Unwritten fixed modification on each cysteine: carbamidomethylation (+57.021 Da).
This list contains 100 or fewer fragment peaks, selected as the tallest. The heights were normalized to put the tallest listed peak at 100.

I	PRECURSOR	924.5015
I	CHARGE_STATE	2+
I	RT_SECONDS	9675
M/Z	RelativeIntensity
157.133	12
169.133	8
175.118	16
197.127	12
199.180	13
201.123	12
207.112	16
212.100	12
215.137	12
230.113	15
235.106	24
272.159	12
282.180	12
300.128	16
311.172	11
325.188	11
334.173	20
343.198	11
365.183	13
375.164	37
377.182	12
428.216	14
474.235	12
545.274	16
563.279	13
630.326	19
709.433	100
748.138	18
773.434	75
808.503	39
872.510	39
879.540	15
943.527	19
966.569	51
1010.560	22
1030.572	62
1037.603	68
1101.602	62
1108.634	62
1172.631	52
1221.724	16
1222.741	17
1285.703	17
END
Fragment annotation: y1 at 175.118, y7 at 773.434, y8 at 872.510, y9 at 943.527, y10 at 1030.572, y11 at 1101.602, y13 at 1285.703, b2 at 235.106, b3 at 334.173, b6 at 563.279, b13 at 1172.631, y7-CH4SO at 709.433, y8-CH4SO at 808.503, y9-CH4SO at 879.540, y10-CH4SO at 966.569, y11-CH4SO at 1037.603, y13-CH4SO at 1221.724, b5-H2O at 474.235, b6-H2O at 545.274, a2 at 207.112, internal ASA-H2O at 212.100, internal ASA at 230.113, internal SAL at 272.159, internal PAL at 282.180, internal ASAL at 343.198
Interpretation: YAVASALAASAVPALVM(+15.99)AR
Confidence in the match: 90%
PTMs: oxidation on M17 | Formula: C82H138N22O24S | Calculated mass: 1846.9975 Da | Precursor mass error: -4.9 ppm | Bond coverage: 10 of 18 | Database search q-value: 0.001

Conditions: Recorded for this sample: organism: marine phytoplankton community (marine metagenome); material: seawater particulate biomass on GFF filter; setting: coastal Antarctic surface ocean, shipboard incubation; treatment: unamended control. Digestion of the proteins employed trypsin. Recorded on Orbitrap Fusion.